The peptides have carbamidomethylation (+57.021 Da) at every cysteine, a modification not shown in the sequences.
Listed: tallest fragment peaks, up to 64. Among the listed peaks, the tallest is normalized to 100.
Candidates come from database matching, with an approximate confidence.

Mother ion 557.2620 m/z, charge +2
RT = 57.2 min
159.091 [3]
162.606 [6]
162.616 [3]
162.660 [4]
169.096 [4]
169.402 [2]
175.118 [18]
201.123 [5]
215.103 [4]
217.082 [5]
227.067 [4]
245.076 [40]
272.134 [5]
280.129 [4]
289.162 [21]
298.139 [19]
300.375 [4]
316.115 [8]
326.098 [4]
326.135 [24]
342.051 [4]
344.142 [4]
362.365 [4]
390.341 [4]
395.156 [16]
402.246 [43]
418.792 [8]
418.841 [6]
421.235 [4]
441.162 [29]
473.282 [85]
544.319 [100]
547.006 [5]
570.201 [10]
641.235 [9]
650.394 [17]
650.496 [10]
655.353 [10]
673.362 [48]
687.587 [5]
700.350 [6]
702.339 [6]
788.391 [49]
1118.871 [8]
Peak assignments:
ion	m/z
y5+	544.32
y4+	473.28
y7+	788.39
y6+	673.36
y3+	402.25
internal DE	245.08
b4+	441.16
b3+	326.14
y2+	289.16
a3+	298.14
y1+	175.12
b5+	570.20
y6-H2O+	655.35
b6+	641.24
internal DEA	316.12
y2-NH3+	272.13
internal DE-CO	217.08
internal DV	215.10
b2+	227.07
internal VDE	344.14
Interpretation: [-17.0265]-QDVDEAALNR
Reliability: confident
Molecular formula: C45H72N14O19
Monoisotopic mass: 1112.5098 Da
Mass error: -0.3 ppm
Share of listed intensity explained: 79%
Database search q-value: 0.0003
Precursor neutral mass: 1112.509 Da
Order taken from the database: Q1-D2

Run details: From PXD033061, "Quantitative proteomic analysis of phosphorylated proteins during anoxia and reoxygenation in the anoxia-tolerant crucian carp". Species of origin: Carassius carassius. The sample: material: brain; extract: phosphopeptides (TiO2 enrichment). The digestion used trypsin. Measurements were performed with Q Exactive as the instrument.